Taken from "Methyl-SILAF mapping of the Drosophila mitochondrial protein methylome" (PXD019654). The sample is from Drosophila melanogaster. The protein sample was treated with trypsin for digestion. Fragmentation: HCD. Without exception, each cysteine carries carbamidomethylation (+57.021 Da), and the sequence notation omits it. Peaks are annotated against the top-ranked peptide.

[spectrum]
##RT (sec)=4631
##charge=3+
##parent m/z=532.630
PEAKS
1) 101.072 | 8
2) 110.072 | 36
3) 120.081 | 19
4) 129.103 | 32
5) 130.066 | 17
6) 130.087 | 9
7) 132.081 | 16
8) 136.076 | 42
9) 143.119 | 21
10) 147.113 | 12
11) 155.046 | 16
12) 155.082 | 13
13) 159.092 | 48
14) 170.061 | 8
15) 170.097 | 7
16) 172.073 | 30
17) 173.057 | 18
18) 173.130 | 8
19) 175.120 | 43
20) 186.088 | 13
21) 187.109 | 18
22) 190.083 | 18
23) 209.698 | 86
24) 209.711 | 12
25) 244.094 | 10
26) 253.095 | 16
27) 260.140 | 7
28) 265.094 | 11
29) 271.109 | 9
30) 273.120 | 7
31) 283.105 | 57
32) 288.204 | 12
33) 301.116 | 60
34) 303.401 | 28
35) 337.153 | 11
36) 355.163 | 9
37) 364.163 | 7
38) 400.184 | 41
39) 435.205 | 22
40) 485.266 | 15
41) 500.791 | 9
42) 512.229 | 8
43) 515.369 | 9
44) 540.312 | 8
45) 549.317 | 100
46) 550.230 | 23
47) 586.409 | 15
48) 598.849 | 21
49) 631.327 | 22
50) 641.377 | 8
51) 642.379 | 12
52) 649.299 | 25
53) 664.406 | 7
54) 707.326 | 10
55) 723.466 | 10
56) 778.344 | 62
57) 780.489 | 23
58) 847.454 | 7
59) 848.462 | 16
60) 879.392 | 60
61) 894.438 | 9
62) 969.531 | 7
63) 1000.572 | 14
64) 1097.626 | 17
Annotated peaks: {"147.113": "y1 +K", "515.369": "y4 +VLR", "586.409": "y5 +A", "723.466": "y6 +H", "780.489": "y7 +G", "1000.572": "y9 +GY", "500.791": "y9^2", "1097.626": "y10 +P", "549.317": "y10^2", "598.849": "y11^2 +V", "173.057": "b2 +[+27.9949]-SG", "301.116": "b3 +Q", "400.184": "b4 +V", "129.103": "y1-18", "130.087": "y1-17", "155.046": "b2-18", "283.105": "b3-18", "273.120": "a3", "512.229": "internal PGYGH", "101.072": "imm(Q)", "110.072": "imm(H)", "136.076": "imm(Y)"}
Peptide candidates:
- [+27.9949]-SGQVVPGYGHAVLRK (0.85)
- S[+27.9949]GQVVPGYGHAVLRK (0.05)
The peaks do not settle the modification site.
Mods: formylation on the N-terminus; Chemical formula: C71H114N22O20; Calculated monoisotopic mass: 1594.8580 Da; Share of listed intensity explained: 41%; Bonds covered: 10 of 14; Measured neutral mass: 1594.868 Da; Residues whose order the peaks leave open: S1-G2, G7-Y8, V12-R14